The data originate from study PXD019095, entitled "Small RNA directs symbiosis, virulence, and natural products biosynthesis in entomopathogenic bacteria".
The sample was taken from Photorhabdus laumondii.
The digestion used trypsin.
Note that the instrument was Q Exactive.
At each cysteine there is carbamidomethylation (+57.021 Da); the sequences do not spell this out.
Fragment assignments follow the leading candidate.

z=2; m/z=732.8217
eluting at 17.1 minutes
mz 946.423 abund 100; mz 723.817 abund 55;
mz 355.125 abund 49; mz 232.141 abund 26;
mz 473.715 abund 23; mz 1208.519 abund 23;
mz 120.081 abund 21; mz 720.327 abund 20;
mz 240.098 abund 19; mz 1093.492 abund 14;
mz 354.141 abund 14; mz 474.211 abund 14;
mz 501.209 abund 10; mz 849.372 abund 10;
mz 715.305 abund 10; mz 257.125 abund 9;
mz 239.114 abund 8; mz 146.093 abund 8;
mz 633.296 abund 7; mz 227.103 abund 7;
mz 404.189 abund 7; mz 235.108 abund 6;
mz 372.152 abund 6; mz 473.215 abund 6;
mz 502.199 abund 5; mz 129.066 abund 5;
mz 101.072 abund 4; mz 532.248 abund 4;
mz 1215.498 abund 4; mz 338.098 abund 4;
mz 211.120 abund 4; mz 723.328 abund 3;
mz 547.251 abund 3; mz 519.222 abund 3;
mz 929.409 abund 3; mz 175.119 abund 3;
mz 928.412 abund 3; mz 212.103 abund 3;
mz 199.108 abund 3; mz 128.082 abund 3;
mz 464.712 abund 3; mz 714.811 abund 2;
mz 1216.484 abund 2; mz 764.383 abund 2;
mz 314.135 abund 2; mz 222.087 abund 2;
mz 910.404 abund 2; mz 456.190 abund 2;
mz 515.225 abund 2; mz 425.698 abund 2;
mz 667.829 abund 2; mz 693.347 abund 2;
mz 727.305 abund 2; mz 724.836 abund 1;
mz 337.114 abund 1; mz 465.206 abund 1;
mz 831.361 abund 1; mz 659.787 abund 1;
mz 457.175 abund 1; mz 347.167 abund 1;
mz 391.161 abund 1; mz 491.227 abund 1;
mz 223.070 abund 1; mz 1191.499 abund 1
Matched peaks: 175.119 y_1+ +R | 232.141 y_2+ +G | 347.167 y_3+ +D | 404.189 y_4+ +G | 532.248 y_5+ +Q | 633.296 y_6+ +T | 720.327 y_7+ +S | 849.372 y_8+ +E | 946.423 y_9+ +P | 473.715 y_9++ | 1093.492 y_10+ +F | 547.251 y_10++ | 1208.519 y_11+ +D | 257.125 b_2+ +QQ | 372.152 b_3+ +D | 519.222 b_4+ +F | 515.225 y_5-NH3+ | 831.361 y_8-H2O+ | 928.412 y_9-H2O+ | 464.712 y_9-H2O++ | 465.206 y_9-NH3++ | 1191.499 y_11-NH3+ | 659.787 y_12-H2O++ | 239.114 b_2-H2O+ | 240.098 b_2-NH3+ | 354.141 b_3-H2O+ | 355.125 b_3-NH3+ | 501.209 b_4-H2O+ | 502.199 b_4-NH3+ | 727.305 b_6-H2O+ | 1215.498 b_11-H2O+ | 1216.484 b_11-NH3+ | 101.072 a_1+ | 491.227 a_4+ | 723.817 precursor-H2O++ | 199.108 internal PE-CO | 227.103 internal PE | 314.135 internal PES | 391.161 internal QDF | 120.081 imm(F) | 474.211 y_9++ isotope
Candidates: {"QQDFPESTQGDGR": "firm"}
Modifications: none
Precursor error: +0.8 ppm
Matched intensity: 87%
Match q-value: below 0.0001
Source protein: Alpha,alpha-phosphotrehalase (treC, A0A6L9JQR8)
Location: 208-220
Species: Photorhabdus laumondii
Measured neutral mass: 1463.629 Da